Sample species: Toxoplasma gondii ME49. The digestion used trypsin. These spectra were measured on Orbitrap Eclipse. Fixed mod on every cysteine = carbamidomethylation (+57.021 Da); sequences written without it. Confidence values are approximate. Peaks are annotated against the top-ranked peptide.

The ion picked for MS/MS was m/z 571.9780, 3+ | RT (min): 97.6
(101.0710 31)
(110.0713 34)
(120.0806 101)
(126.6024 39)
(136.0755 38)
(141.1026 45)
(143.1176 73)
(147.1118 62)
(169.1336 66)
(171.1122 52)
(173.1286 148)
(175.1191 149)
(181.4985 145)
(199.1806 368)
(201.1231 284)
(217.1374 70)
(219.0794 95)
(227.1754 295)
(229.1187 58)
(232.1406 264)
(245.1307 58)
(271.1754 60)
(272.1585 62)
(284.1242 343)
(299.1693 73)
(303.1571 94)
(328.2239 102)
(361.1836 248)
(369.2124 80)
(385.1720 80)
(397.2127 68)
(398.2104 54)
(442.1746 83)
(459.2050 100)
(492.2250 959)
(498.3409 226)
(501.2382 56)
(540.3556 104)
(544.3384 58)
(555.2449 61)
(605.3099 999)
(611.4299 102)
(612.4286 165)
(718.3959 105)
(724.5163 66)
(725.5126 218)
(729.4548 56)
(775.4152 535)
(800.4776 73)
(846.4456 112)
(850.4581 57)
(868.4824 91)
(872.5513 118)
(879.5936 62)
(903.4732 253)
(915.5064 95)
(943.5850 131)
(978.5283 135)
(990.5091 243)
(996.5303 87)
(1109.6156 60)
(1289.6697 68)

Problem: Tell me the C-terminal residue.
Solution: Arginine (R).

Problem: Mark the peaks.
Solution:
- 175.12: y1+
- 232.14: y2+
- 361.18: y3+
- 492.23: y4+
- 605.31: y5+
- 303.16: y5++
- 718.40: y6+
- 775.42: y7+
- 846.45: y8+
- 903.47: y9+
- 990.51: y10+
- 1289.67: y13+
- 227.18: b2+
- 328.22: b3+
- 868.48: b9+
- 996.53: b11+
- 1109.62: b12+
- 850.46: b9-H2O+
- 978.53: b11-H2O+
- 199.18: a2+
- 143.12: int GL-CO
- 171.11: int GL
- 173.13: int LS-CO
- 201.12: int LS
- 217.14: int LM-CO
- 229.12: int DL
- 245.13: int LM
- 284.12: int PAD
- 299.17: int GAGL
- 385.17: int TPAD

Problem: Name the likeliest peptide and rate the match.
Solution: {"LLTPADLSGAGLLMEGR": "confident, 99%"}

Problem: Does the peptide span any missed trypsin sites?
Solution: No missed sites.

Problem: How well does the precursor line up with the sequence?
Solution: Taking 571.9783 as the calculated m/z, the error equals -0.5 ppm.